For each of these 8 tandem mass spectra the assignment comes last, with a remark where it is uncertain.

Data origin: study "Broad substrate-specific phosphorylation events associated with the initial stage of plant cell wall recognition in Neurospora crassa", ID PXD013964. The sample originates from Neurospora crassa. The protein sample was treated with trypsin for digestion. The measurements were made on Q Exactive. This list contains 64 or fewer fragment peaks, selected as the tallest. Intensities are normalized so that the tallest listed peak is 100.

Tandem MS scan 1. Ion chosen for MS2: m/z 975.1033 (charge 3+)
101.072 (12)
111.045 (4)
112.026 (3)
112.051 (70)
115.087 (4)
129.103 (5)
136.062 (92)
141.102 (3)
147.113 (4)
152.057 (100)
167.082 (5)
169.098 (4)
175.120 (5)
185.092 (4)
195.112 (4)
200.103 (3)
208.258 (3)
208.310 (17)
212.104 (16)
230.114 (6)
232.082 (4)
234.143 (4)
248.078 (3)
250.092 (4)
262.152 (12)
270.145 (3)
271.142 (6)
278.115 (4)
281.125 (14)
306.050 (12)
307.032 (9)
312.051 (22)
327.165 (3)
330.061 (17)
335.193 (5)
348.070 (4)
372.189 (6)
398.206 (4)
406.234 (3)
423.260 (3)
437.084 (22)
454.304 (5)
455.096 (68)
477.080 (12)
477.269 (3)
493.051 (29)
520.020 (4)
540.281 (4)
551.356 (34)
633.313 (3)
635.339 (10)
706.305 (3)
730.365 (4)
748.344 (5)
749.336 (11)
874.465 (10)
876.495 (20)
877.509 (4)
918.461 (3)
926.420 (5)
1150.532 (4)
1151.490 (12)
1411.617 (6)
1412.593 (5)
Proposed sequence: AAQTPAPESAAQTQQTDDAS[+79.9663]PAASAAATSK (85%); else something unlisted (15%)
Fragment assignments:
101.072 (12) (imm(Q))
111.045 (4) (none)
112.026 (3) (none)
112.051 (70) (none)
115.087 (4) (a2)
129.103 (5) (y1-H2O)
136.062 (92) (none)
141.102 (3) (none)
147.113 (4) (y1)
152.057 (100) (none)
167.082 (5) (none)
169.098 (4) (none)
175.120 (5) (none)
185.092 (4) (none)
195.112 (4) (none)
200.103 (3) (none)
208.258 (3) (none)
208.310 (17) (none)
212.104 (16) (none)
230.114 (6) (none)
232.082 (4) (none)
234.143 (4) (y2)
248.078 (3) (none)
250.092 (4) (none)
262.152 (12) (none)
270.145 (3) (none)
271.142 (6) (b3)
278.115 (4) (none)
281.125 (14) (none)
306.050 (12) (none)
307.032 (9) (none)
312.051 (22) (none)
327.165 (3) (none)
330.061 (17) (none)
335.193 (5) (y3)
348.070 (4) (none)
372.189 (6) (b4)
398.206 (4) (none)
406.234 (3) (y4)
423.260 (3) (none)
437.084 (22) (none)
454.304 (5) (none)
455.096 (68) (none)
477.080 (12) (none)
477.269 (3) (y5)
493.051 (29) (none)
520.020 (4) (none)
540.281 (4) (b6)
551.356 (34) (none)
633.313 (3) (none)
635.339 (10) (y7)
706.305 (3) (none)
730.365 (4) (none)
748.344 (5) (none)
749.336 (11) (none)
874.465 (10) (y10)
876.495 (20) (none)
877.509 (4) (none)
918.461 (3) (none)
926.420 (5) (none)
1150.532 (4) (none)
1151.490 (12) (none)
1411.617 (6) (none)
1412.593 (5) (none)

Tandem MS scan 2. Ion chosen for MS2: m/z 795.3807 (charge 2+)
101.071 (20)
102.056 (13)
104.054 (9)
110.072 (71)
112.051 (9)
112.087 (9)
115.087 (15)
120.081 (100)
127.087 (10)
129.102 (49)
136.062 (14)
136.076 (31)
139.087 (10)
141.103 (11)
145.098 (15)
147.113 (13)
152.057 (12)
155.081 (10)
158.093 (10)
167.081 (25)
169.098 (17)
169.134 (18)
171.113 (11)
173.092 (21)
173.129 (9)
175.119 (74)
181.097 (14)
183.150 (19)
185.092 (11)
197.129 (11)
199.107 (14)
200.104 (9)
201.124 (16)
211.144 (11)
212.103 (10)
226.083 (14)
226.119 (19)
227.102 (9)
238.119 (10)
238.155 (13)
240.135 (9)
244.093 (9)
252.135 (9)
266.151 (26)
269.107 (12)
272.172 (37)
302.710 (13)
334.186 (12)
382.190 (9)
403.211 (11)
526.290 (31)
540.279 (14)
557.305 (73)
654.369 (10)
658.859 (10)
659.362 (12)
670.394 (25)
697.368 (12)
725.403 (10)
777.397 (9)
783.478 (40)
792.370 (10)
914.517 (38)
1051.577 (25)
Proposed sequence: SSS[+79.9663]PVHMLIPSPTR isolated at M+1 (65%); else S[+79.9663]SSPVHMLIPSPTR isolated at M+1 (25%); else SS[+79.9663]SPVHMLIPSPTR isolated at M+1 (5%)
Too few site-determining ions to place the modification firmly.
Fragment assignments under the best match:
101.071 (20) (none)
102.056 (13) (none)
104.054 (9) (imm(M))
110.072 (71) (imm(H))
112.051 (9) (none)
112.087 (9) (imm(R-NH3))
115.087 (15) (none)
120.081 (100) (none)
127.087 (10) (none)
129.102 (49) (none)
136.062 (14) (none)
136.076 (31) (none)
139.087 (10) (none)
141.103 (11) (none)
145.098 (15) (none)
147.113 (13) (none)
152.057 (12) (none)
155.081 (10) (none)
158.093 (10) (y1-NH3)
167.081 (25) (none)
169.098 (17) (none)
169.134 (18) (none)
171.113 (11) (none)
173.092 (21) (none)
173.129 (9) (none)
175.119 (74) (y1)
181.097 (14) (none)
183.150 (19) (none)
185.092 (11) (none)
197.129 (11) (none)
199.107 (14) (none)
200.104 (9) (none)
201.124 (16) (none)
211.144 (11) (none)
212.103 (10) (none)
226.083 (14) (none)
226.119 (19) (none)
227.102 (9) (none)
238.119 (10) (none)
238.155 (13) (none)
240.135 (9) (none)
244.093 (9) (b3-H3PO4)
252.135 (9) (none)
266.151 (26) (none)
269.107 (12) (none)
272.172 (37) (none)
302.710 (13) (none)
334.186 (12) (internal-PVH)
382.190 (9) (internal-HML)
403.211 (11) (none)
526.290 (31) (y9++)
540.279 (14) (y5-NH3)
557.305 (73) (y5)
654.369 (10) (none)
658.859 (10) (y12-H3PO4++)
659.362 (12) (y12-H3PO4++ 13C)
670.394 (25) (y6)
697.368 (12) (none)
725.403 (10) (none)
777.397 (9) (none)
783.478 (40) (y7)
792.370 (10) (none)
914.517 (38) (y8)
1051.577 (25) (y9)

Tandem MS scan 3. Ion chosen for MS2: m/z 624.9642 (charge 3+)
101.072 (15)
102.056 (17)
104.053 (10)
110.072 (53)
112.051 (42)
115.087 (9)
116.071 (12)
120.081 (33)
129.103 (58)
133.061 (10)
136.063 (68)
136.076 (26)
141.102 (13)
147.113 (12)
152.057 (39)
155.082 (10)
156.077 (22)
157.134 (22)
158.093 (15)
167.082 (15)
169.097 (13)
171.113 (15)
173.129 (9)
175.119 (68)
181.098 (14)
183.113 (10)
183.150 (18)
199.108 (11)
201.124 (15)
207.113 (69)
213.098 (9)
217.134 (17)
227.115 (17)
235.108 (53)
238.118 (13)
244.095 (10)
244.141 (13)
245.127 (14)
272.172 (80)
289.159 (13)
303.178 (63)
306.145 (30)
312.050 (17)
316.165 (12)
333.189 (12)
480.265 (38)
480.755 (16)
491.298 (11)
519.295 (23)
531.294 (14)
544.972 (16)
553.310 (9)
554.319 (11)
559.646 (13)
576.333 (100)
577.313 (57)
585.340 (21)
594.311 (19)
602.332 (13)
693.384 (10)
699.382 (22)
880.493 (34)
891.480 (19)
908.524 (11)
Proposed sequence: KAGYVPTAS[+79.9663]MSPALDQR isolated at M+1 (30%); else KAGYVPTASMS[+79.9663]PALDQR isolated at M+1 (30%); else KAGYVPT[+79.9663]ASMSPALDQR isolated at M+1 (15%); else something unlisted (25%)
Too few site-determining ions to place the modification firmly.
Fragment assignments under the best match:
101.072 (15) (imm(Q))
102.056 (17) (none)
104.053 (10) (imm(M))
110.072 (53) (none)
112.051 (42) (none)
115.087 (9) (none)
116.071 (12) (none)
120.081 (33) (b3-H2O++)
129.103 (58) (none)
133.061 (10) (none)
136.063 (68) (none)
136.076 (26) (imm(Y))
141.102 (13) (none)
147.113 (12) (none)
152.057 (39) (none)
155.082 (10) (none)
156.077 (22) (none)
157.134 (22) (none)
158.093 (15) (y1-NH3)
167.082 (15) (none)
169.097 (13) (none)
171.113 (15) (none)
173.129 (9) (none)
175.119 (68) (y1)
181.098 (14) (none)
183.113 (10) (b2-NH3)
183.150 (18) (none)
199.108 (11) (none)
201.124 (15) (none)
207.113 (69) (none)
213.098 (9) (none)
217.134 (17) (none)
227.115 (17) (none)
235.108 (53) (none)
238.118 (13) (none)
244.095 (10) (none)
244.141 (13) (none)
245.127 (14) (none)
272.172 (80) (none)
289.159 (13) (none)
303.178 (63) (y2)
306.145 (30) (none)
312.050 (17) (none)
316.165 (12) (none)
333.189 (12) (none)
480.265 (38) (none)
480.755 (16) (none)
491.298 (11) (a5)
519.295 (23) (b5)
531.294 (14) (y4)
544.972 (16) (none)
553.310 (9) (none)
554.319 (11) (none)
559.646 (13) (none)
576.333 (100) (none)
577.313 (57) (none)
585.340 (21) (none)
594.311 (19) (none)
602.332 (13) (y5)
693.384 (10) (none)
699.382 (22) (y6)
880.493 (34) (none)
891.480 (19) (none)
908.524 (11) (none)

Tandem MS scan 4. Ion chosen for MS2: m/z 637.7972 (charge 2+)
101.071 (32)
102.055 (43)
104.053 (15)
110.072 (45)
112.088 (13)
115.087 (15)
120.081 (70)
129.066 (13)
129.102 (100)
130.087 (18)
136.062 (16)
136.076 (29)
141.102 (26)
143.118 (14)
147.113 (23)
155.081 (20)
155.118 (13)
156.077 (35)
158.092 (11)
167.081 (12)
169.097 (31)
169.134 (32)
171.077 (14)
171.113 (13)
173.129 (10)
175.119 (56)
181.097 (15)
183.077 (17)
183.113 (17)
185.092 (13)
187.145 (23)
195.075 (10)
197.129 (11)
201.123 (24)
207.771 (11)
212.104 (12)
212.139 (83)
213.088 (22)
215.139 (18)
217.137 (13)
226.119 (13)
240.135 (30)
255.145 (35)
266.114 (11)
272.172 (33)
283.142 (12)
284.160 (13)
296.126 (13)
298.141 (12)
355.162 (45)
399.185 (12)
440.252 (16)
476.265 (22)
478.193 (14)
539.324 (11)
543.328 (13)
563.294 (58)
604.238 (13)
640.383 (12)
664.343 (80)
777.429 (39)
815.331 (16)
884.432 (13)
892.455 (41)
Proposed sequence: TS[+79.9663]LDLTSGFPR isolated at M+1 (75%); else T[+79.9663]SLDLTSGFPR isolated at M+1 (20%)
Too few site-determining ions to place the modification firmly.
Fragment assignments under the best match:
101.071 (32) (none)
102.055 (43) (none)
104.053 (15) (none)
110.072 (45) (none)
112.088 (13) (imm(R-NH3))
115.087 (15) (none)
120.081 (70) (imm(F))
129.066 (13) (none)
129.102 (100) (none)
130.087 (18) (none)
136.062 (16) (none)
136.076 (29) (none)
141.102 (26) (none)
143.118 (14) (none)
147.113 (23) (none)
155.081 (20) (none)
155.118 (13) (none)
156.077 (35) (none)
158.092 (11) (y1-NH3)
167.081 (12) (none)
169.097 (31) (none)
169.134 (32) (none)
171.077 (14) (b2-H3PO4)
171.113 (13) (none)
173.129 (10) (none)
175.119 (56) (y1)
181.097 (15) (none)
183.077 (17) (none)
183.113 (17) (none)
185.092 (13) (none)
187.145 (23) (none)
195.075 (10) (none)
197.129 (11) (none)
201.123 (24) (none)
207.771 (11) (none)
212.104 (12) (none)
212.139 (83) (none)
213.088 (22) (none)
215.139 (18) (none)
217.137 (13) (none)
226.119 (13) (none)
240.135 (30) (none)
255.145 (35) (y2-NH3)
266.114 (11) (none)
272.172 (33) (y2)
283.142 (12) (none)
284.160 (13) (b3-H3PO4)
296.126 (13) (none)
298.141 (12) (none)
355.162 (45) (none)
399.185 (12) (b4-H3PO4)
440.252 (16) (none)
476.265 (22) (y4)
478.193 (14) (none)
539.324 (11) (none)
543.328 (13) (none)
563.294 (58) (y5)
604.238 (13) (none)
640.383 (12) (none)
664.343 (80) (y6)
777.429 (39) (y7)
815.331 (16) (none)
884.432 (13) (none)
892.455 (41) (y8)

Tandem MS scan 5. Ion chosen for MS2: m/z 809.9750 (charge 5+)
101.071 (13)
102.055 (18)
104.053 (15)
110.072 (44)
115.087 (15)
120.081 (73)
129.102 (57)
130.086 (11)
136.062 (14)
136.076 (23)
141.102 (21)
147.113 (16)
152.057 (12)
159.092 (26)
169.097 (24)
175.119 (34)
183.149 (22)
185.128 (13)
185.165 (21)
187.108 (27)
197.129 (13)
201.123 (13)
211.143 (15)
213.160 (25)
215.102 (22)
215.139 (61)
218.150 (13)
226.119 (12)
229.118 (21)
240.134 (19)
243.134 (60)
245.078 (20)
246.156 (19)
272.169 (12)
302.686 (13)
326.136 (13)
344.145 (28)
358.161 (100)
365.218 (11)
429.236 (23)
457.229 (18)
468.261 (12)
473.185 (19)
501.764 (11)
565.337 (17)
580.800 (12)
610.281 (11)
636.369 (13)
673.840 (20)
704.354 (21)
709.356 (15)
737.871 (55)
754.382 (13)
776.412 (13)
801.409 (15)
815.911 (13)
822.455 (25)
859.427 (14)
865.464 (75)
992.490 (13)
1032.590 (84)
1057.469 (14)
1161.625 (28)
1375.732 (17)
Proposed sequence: KESFASTSMS[+79.9663]PTTSHPSTPAVDSGVGAWGTHPAASAVHGR isolated at M+2 (35%); else KES[+79.9663]FASTSMSPTTSHPSTPAVDSGVGAWGTHPAASAVHGR isolated at M+2 (10%); else KESFAS[+79.9663]TSMSPTTSHPSTPAVDSGVGAWGTHPAASAVHGR isolated at M+2 (10%); else KESFASTS[+79.9663]MSPTTSHPSTPAVDSGVGAWGTHPAASAVHGR isolated at M+2 (10%); else something unlisted (35%)
Too few site-determining ions to place the modification firmly.
Fragment assignments under the best match:
101.071 (13) (none)
102.055 (18) (imm(E))
104.053 (15) (imm(M))
110.072 (44) (imm(H))
115.087 (15) (none)
120.081 (73) (imm(F))
129.102 (57) (none)
130.086 (11) (none)
136.062 (14) (none)
136.076 (23) (none)
141.102 (21) (none)
147.113 (16) (none)
152.057 (12) (none)
159.092 (26) (imm(W))
169.097 (24) (none)
175.119 (34) (y1)
183.149 (22) (none)
185.128 (13) (none)
185.165 (21) (none)
187.108 (27) (none)
197.129 (13) (none)
201.123 (13) (none)
211.143 (15) (none)
213.160 (25) (none)
215.102 (22) (none)
215.139 (61) (none)
218.150 (13) (none)
226.119 (12) (none)
229.118 (21) (none)
240.134 (19) (b2-H2O)
243.134 (60) (none)
245.078 (20) (none)
246.156 (19) (none)
272.169 (12) (none)
302.686 (13) (none)
326.136 (13) (none)
344.145 (28) (none)
358.161 (100) (none)
365.218 (11) (none)
429.236 (23) (none)
457.229 (18) (none)
468.261 (12) (y4)
473.185 (19) (none)
501.764 (11) (y10++)
565.337 (17) (none)
580.800 (12) (y12++)
610.281 (11) (none)
636.369 (13) (none)
673.840 (20) (y13++)
704.354 (21) (none)
709.356 (15) (y14++)
737.871 (55) (y15++)
754.382 (13) (none)
776.412 (13) (none)
801.409 (15) (none)
815.911 (13) (y17++)
822.455 (25) (none)
859.427 (14) (y18++)
865.464 (75) (y9)
992.490 (13) (none)
1032.590 (84) (none)
1057.469 (14) (none)
1161.625 (28) (none)
1375.732 (17) (none)

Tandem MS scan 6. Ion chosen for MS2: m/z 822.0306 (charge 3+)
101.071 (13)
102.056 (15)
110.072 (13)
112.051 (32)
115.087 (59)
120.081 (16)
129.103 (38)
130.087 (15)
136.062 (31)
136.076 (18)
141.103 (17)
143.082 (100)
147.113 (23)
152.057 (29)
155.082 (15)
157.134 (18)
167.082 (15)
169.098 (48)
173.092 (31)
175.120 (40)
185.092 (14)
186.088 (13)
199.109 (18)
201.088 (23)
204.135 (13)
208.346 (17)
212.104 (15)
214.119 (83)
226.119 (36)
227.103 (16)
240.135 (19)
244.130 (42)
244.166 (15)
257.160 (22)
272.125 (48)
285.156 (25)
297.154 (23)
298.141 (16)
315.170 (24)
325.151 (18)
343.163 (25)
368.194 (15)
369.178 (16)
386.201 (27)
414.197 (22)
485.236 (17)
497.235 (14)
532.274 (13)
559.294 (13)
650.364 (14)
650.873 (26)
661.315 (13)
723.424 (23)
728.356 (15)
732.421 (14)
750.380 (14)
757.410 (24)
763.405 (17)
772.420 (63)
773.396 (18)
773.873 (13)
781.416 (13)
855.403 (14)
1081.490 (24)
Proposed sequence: AAAAEAATAAITSDS[+79.9663]PEGHEEQQK isolated at M+1 (70%); else AAAAEAATAAITS[+79.9663]DSPEGHEEQQK isolated at M+1 (15%); else AAAAEAATAAIT[+79.9663]SDSPEGHEEQQK isolated at M+1 (5%)
Too few site-determining ions to place the modification firmly.
Fragment assignments under the best match:
101.071 (13) (imm(Q))
102.056 (15) (imm(E))
110.072 (13) (imm(H))
112.051 (32) (none)
115.087 (59) (a2)
120.081 (16) (none)
129.103 (38) (y1-H2O)
130.087 (15) (y1-NH3)
136.062 (31) (none)
136.076 (18) (none)
141.103 (17) (none)
143.082 (100) (b2)
147.113 (23) (y1)
152.057 (29) (none)
155.082 (15) (none)
157.134 (18) (none)
167.082 (15) (none)
169.098 (48) (none)
173.092 (31) (none)
175.120 (40) (none)
185.092 (14) (none)
186.088 (13) (none)
199.109 (18) (none)
201.088 (23) (none)
204.135 (13) (none)
208.346 (17) (none)
212.104 (15) (none)
214.119 (83) (b3)
226.119 (36) (internal-AAT-H2O)
227.103 (16) (none)
240.135 (19) (none)
244.130 (42) (internal-AAT)
244.166 (15) (none)
257.160 (22) (y2-H2O)
272.125 (48) (internal-AAE)
285.156 (25) (b4)
297.154 (23) (none)
298.141 (16) (none)
315.170 (24) (none)
325.151 (18) (none)
343.163 (25) (internal-AAAE)
368.194 (15) (none)
369.178 (16) (none)
386.201 (27) (y3-NH3)
414.197 (22) (b5)
485.236 (17) (b6)
497.235 (14) (none)
532.274 (13) (y4)
559.294 (13) (none)
650.364 (14) (none)
650.873 (26) (none)
661.315 (13) (y5)
723.424 (23) (none)
728.356 (15) (b9)
732.421 (14) (none)
750.380 (14) (none)
757.410 (24) (none)
763.405 (17) (none)
772.420 (63) (none)
773.396 (18) (none)
773.873 (13) (none)
781.416 (13) (none)
855.403 (14) (y7)
1081.490 (24) (y9)

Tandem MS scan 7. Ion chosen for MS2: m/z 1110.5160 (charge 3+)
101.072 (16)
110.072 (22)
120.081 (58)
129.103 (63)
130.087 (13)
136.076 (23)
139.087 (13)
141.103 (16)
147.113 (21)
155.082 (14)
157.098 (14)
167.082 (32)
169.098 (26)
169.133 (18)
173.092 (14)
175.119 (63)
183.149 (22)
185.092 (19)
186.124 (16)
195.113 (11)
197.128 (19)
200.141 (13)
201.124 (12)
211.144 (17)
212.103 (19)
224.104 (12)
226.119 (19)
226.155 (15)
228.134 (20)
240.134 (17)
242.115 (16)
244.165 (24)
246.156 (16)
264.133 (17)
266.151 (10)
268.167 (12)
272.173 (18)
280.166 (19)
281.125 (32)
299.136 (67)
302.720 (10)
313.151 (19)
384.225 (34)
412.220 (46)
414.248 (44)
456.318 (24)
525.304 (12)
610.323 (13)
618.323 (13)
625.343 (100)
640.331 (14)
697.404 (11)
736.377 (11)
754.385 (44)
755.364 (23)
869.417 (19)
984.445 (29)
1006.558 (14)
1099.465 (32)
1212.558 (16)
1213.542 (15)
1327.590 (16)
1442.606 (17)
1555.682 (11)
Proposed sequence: ATS[+79.9663]APLSPSATALLPSN[+0.9840]ILDDLDDDEPNPAAR isolated at M+1 (40%); else ATSAPLS[+79.9663]PSATALLPSNILDDLDDDEPNPAAR isolated at M+2 (35%); else ATS[+79.9663]APLSPSATALLPSNILDDLDDDEPNPAAR isolated at M+2 (5%); else something unlisted (20%)
Fragment assignments under the best match:
101.072 (16) (none)
110.072 (22) (none)
120.081 (58) (none)
129.103 (63) (none)
130.087 (13) (none)
136.076 (23) (none)
139.087 (13) (none)
141.103 (16) (none)
147.113 (21) (none)
155.082 (14) (b2-H2O)
157.098 (14) (none)
167.082 (32) (none)
169.098 (26) (none)
169.133 (18) (none)
173.092 (14) (b2)
175.119 (63) (y1)
183.149 (22) (none)
185.092 (19) (none)
186.124 (16) (none)
195.113 (11) (none)
197.128 (19) (none)
200.141 (13) (none)
201.124 (12) (none)
211.144 (17) (none)
212.103 (19) (none)
224.104 (12) (none)
226.119 (19) (none)
226.155 (15) (none)
228.134 (20) (none)
240.134 (17) (internal-PAA)
242.115 (16) (b3-H3PO4)
244.165 (24) (none)
246.156 (16) (y2)
264.133 (17) (none)
266.151 (10) (none)
268.167 (12) (none)
272.173 (18) (none)
280.166 (19) (none)
281.125 (32) (none)
299.136 (67) (none)
302.720 (10) (none)
313.151 (19) (b4-H3PO4)
384.225 (34) (none)
412.220 (46) (none)
414.248 (44) (y4)
456.318 (24) (none)
525.304 (12) (none)
610.323 (13) (b7-H3PO4)
618.323 (13) (none)
625.343 (100) (y6)
640.331 (14) (none)
697.404 (11) (none)
736.377 (11) (y7-H2O)
754.385 (44) (y7)
755.364 (23) (none)
869.417 (19) (y8)
984.445 (29) (y9)
1006.558 (14) (none)
1099.465 (32) (y10)
1212.558 (16) (y11)
1213.542 (15) (none)
1327.590 (16) (y12)
1442.606 (17) (y13)
1555.682 (11) (y14)

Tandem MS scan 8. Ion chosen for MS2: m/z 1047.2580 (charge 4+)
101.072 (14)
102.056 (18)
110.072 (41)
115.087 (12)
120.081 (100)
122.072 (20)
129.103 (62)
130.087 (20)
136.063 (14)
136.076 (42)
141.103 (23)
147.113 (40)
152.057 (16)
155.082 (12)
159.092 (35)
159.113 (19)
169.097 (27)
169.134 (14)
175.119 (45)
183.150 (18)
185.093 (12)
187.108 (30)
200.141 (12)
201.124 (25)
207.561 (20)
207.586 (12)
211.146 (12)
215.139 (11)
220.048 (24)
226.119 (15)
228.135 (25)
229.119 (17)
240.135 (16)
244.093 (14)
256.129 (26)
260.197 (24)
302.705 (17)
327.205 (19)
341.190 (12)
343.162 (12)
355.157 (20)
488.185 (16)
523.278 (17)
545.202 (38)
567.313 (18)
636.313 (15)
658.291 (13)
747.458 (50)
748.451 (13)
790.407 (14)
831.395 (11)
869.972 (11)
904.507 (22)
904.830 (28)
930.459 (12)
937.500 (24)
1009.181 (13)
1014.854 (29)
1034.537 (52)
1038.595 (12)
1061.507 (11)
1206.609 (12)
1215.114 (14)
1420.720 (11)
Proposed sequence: SVSVENIET[+79.9663]PAHPTAAAPPAYQQAFHQQVPPQLESHAR isolated at M+2 (35%); else SVS[+79.9663]VENIETPAHPTAAAPPAYQQAFHQQVPPQLESHAR isolated at M+2 (15%); else S[+79.9663]VSVENIETPAHPTAAAPPAYQQAFHQQVPPQLESHAR isolated at M+2 (5%); else something unlisted (45%)
Too few site-determining ions to place the modification firmly.
Fragment assignments under the best match:
101.072 (14) (imm(Q))
102.056 (18) (imm(E))
110.072 (41) (imm(H))
115.087 (12) (none)
120.081 (100) (imm(F))
122.072 (20) (none)
129.103 (62) (none)
130.087 (20) (none)
136.063 (14) (none)
136.076 (42) (imm(Y))
141.103 (23) (none)
147.113 (40) (none)
152.057 (16) (none)
155.082 (12) (none)
159.092 (35) (none)
159.113 (19) (a2)
169.097 (27) (b2-H2O)
169.134 (14) (none)
175.119 (45) (y1)
183.150 (18) (none)
185.093 (12) (none)
187.108 (30) (b2)
200.141 (12) (none)
201.124 (25) (none)
207.561 (20) (none)
207.586 (12) (none)
211.146 (12) (none)
215.139 (11) (none)
220.048 (24) (none)
226.119 (15) (none)
228.135 (25) (none)
229.119 (17) (none)
240.135 (16) (internal-AAP)
244.093 (14) (none)
256.129 (26) (b3-H2O)
260.197 (24) (none)
302.705 (17) (none)
327.205 (19) (none)
341.190 (12) (none)
343.162 (12) (internal-VEN)
355.157 (20) (none)
488.185 (16) (none)
523.278 (17) (none)
545.202 (38) (none)
567.313 (18) (y10++)
636.313 (15) (none)
658.291 (13) (none)
747.458 (50) (none)
748.451 (13) (none)
790.407 (14) (none)
831.395 (11) (none)
869.972 (11) (none)
904.507 (22) (none)
904.830 (28) (none)
930.459 (12) (none)
937.500 (24) (y8)
1009.181 (13) (none)
1014.854 (29) (none)
1034.537 (52) (y9)
1038.595 (12) (none)
1061.507 (11) (none)
1206.609 (12) (y21-NH3++)
1215.114 (14) (y21++)
1420.720 (11) (y26++)